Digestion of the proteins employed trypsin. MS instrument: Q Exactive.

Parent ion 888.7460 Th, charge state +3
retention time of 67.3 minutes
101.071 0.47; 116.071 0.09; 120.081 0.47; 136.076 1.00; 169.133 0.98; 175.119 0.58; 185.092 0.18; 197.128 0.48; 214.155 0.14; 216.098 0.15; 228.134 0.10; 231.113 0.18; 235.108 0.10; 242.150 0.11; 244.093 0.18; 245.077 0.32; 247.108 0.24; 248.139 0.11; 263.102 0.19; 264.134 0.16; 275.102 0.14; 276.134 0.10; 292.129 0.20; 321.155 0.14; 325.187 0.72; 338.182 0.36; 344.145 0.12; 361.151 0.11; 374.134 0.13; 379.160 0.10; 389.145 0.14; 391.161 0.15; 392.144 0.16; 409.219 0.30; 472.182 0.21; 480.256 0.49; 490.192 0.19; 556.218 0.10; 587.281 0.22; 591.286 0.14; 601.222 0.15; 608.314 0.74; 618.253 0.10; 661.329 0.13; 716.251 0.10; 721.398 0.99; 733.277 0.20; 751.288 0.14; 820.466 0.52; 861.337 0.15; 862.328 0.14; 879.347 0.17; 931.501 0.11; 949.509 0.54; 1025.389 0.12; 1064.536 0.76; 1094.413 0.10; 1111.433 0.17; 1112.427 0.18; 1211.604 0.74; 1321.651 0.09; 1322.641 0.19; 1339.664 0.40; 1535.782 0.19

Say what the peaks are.
y1 +R = 175.119, y2 +Y = 338.182, y3 +A = 409.219, y4 +A = 480.256, y5 +Q = 608.314, y6 +I = 721.398, y7 +V = 820.466, y8 +E = 949.509, y9 +D = 1064.536, y10 +F = 1211.604, y11 +Q = 1339.664, y13 +PV = 1535.782, b2 +QY = 292.129, b6 = 751.288, b7 +Q = 879.347, y2-NH3 = 321.155, y5-NH3 = 591.286, y8-H2O = 931.501, y11-H2O = 1321.651, y11-NH3 = 1322.641, y11-H2O^2 = 661.329, b2-NH3 = 275.102, b3-NH3 = 389.145, b4-NH3 = 490.192, b5-H2O = 618.253, b6-H2O = 733.277, b7-H2O = 861.337, b7-NH3 = 862.328, b8-NH3 = 1025.389, b9-H2O = 1111.433, a1 = 101.071, a2 = 264.134, internal PV-CO = 169.133, internal SP = 185.092, internal PV = 197.128, internal IQ-CO = 214.155, internal NT = 216.098, internal VQ = 228.134, internal AY = 235.108, internal IQ = 242.150, internal DQ = 244.093, internal ED = 245.077, internal QF-CO = 248.139, internal FD = 263.102, internal QF = 276.134, internal PVQ = 325.187, internal DEV = 344.145, internal YNT-H2O = 361.151, internal FDE-H2O = 374.134, internal YNT = 379.160, internal QFD = 391.161, internal FDE = 392.144, internal PVQFD = 587.281, F immonium = 120.081, Y immonium = 136.076, b9-H2O 13C = 1112.427

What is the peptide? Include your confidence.
QYNTEDQYSPVQFDEVIQAAYR (near certain)

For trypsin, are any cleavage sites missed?
No.

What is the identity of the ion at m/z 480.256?
For m/z 480.256, the assignment is y4: the last 4 residues (AAYR), charge 1+.

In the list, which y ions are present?
y1, y2, y3, y4, y5, y6, y7, y8, y9, y10, y11 and y13.